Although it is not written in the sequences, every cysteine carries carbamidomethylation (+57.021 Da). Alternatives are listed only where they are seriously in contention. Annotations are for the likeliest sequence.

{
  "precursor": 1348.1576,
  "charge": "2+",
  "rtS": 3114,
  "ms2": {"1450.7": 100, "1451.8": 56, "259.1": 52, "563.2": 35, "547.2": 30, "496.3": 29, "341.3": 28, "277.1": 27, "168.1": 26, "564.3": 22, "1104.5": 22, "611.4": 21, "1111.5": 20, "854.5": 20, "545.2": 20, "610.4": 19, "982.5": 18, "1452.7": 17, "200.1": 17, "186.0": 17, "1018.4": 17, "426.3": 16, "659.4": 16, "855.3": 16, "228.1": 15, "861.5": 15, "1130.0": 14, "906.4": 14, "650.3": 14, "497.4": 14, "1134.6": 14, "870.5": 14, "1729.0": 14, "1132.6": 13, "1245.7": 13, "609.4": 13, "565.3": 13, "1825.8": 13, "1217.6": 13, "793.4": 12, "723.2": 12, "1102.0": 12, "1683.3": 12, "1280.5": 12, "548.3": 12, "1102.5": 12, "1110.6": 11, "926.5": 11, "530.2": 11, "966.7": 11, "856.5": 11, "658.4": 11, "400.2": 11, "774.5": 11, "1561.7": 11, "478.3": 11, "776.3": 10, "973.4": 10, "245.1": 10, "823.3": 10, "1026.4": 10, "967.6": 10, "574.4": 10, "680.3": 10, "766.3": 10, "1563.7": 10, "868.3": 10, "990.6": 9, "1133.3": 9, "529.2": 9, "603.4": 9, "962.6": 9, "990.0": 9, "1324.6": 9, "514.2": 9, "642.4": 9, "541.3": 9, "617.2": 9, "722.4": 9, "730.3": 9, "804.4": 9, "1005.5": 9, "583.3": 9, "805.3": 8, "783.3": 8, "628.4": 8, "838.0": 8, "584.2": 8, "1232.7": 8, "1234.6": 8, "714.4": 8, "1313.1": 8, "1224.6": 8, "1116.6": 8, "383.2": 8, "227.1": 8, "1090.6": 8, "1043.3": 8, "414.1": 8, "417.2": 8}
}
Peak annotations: b2+ at 227.1, b3+ at 341.3, a4+ at 426.3, y4+ at 478.3, b5+ at 541.3, b6-H2O+ at 610.4, b6-NH3+ at 611.4, b6+ at 628.4, y6+ at 650.3, a7+ at 714.4, y8+ at 868.3, b8+ at 870.5, y9+ at 982.5, a10+ at 1104.5, y10+ at 1111.5, b10+ at 1132.6, a11+ at 1217.6, y11+ at 1224.6, b11+ at 1245.7, y13+ at 1450.7, y13+ iso1 at 1451.8, y14+ at 1563.7, y16+ at 1825.8
Peptide: IINLSSNQFDIPELENSMGDMISK 0.99
PTMs: none
Precursor mass error: +4.7 ppm
Share of listed intensity explained: 31%
Bond coverage: 13 of 23
Protein match: tRNA (guanine(10)-N(2))-dimethyltransferase (Nmar_1775, A9A3X1)
Organism: Nitrosopumilus maritimus
Observed mass: 2694.301 Da

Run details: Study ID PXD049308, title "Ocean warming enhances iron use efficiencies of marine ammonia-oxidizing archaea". The specimen is from Nitrosopumilus maritimus SCM1. Sample details: strain: SCM1; material: whole cells; medium: trace metal clean medium with 1 mM ammonia. Proteolytic enzyme: trypsin. Mass spectrometer: Orbitrap Fusion. Fragment tolerance: 0.5 m/z.